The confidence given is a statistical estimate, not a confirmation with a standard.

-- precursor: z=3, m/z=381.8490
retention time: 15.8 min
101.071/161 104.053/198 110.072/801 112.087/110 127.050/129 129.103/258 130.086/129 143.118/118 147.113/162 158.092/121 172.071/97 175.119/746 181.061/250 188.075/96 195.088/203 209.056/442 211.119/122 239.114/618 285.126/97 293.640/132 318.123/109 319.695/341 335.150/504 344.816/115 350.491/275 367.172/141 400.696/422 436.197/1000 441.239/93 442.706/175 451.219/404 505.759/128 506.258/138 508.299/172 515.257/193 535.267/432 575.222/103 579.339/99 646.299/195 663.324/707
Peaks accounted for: 436.20 = y(3)+, 110.07 = H immonium, 175.12 = y(1)+, 663.32 = y(5)+, 239.11 = int TH, 335.15 = y(2)+, 535.27 = y(4)+, 400.70 = y(6)++, 451.22 = y(7)++, 646.30 = y(5)-NH3+, 442.71 = y(7)-NH3++, 101.07 = Q immonium, 367.17 = int THQ, 211.12 = int TH-CO, 158.09 = y(1)-NH3+, 112.09 = R-NH3 immonium, 318.12 = y(2)-NH3+, 172.07 = b(2)+
Call: NGATHQVTC(cam)R, 0.99
Modified residues: carbamidomethylation on C9
Mass error: +0.1 ppm
Backbone bonds with an ion: 8 of 9
Taxon: Homo sapiens
Residues the ladder does not order: N1-G2

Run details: The sample was obtained from Homo sapiens. Sample details: material: colorectal tissue, microdissected cells (FFPE); clinical group: adenoma. Fragmented using HCD.